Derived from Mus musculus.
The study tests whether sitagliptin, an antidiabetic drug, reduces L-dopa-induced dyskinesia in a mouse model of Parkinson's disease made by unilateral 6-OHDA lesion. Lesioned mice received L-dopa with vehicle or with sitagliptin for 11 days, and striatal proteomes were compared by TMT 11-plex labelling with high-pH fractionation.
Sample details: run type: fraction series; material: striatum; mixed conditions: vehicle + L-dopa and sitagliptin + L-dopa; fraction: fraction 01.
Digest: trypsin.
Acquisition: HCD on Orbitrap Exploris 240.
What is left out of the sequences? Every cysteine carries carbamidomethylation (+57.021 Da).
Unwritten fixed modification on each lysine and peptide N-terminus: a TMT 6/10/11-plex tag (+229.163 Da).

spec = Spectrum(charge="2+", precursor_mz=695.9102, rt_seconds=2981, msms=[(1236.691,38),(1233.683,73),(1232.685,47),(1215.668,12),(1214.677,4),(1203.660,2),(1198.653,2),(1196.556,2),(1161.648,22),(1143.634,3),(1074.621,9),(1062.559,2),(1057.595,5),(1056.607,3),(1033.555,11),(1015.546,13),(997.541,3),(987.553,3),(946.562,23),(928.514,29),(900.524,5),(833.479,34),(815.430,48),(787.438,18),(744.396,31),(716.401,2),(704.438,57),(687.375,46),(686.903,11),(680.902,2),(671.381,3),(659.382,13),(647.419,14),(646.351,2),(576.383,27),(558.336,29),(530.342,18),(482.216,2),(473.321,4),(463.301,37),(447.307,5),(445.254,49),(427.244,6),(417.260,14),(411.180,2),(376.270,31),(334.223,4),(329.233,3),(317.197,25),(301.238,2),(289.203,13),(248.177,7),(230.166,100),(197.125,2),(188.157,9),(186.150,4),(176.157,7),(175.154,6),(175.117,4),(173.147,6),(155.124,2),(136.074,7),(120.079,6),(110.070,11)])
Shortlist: {"SQLEGALSK": 0.99}
Share of listed intensity explained: 69%; Precursor neutral mass: 1389.806 Da
Peak identities: 230.166 -> whole tag; 289.203 -> a1+; 317.197 -> b1+; 376.270 -> y1+; 417.260 -> a2+; 427.244 -> b2-H2O+; 445.254 -> b2+; 463.301 -> y2+; 530.342 -> a3+; 558.336 -> b3+; 576.383 -> y3+; 647.419 -> y4+; 659.382 -> a4+; 686.903 -> parent-H2O++; 687.375 -> b4+; 704.438 -> y5+; 716.401 -> a5+; 744.396 -> b5+; 787.438 -> a6+; 815.430 -> b6+; 833.479 -> y6+; 900.524 -> a7+; 928.514 -> b7+; 946.562 -> y7+; 987.553 -> a8+; 997.541 -> b8-H2O+; 1015.546 -> b8+; 1056.607 -> y8-H2O+; 1057.595 -> y8-NH3+; 1074.621 -> y8+